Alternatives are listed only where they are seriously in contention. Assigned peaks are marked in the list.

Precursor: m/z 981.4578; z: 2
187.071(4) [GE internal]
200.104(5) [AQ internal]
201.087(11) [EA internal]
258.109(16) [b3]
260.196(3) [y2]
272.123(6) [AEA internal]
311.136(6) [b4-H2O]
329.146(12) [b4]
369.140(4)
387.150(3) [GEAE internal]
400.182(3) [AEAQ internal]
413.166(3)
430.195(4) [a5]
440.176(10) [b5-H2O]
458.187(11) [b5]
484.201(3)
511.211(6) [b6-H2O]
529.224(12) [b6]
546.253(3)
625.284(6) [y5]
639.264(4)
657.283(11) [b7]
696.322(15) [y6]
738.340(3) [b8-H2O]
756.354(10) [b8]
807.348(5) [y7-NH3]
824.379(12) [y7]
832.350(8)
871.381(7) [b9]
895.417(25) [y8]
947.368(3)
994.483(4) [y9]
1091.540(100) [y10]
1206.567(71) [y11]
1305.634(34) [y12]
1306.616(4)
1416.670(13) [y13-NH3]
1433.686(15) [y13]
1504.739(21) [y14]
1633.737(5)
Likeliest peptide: AGEAEAQVDPVAQAM[Dioxidation]SDIK [high, 85%]
Explained intensity: 92%
Bond coverage: 13 of 18
Protein match: PCI domain-containing protein (SMACR_03664, A0A8S9A1V5)
Organism: Sordaria macrospora
Neutral mass: 1960.901 Da
Order not fixed by the main ion series: A1-E3, M15-D17, I18-K19

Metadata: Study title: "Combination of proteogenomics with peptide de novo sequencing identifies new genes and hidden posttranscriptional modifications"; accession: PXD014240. Sample origin: Sordaria macrospora. The sample: strain: R19027 (wild type); genotype: wild type; genome: PRJNA391581; material: mycelium; time: 7 days; medium: BMM liquid medium; method: trypsin digestion, pH 8. Proteolysis: trypsin.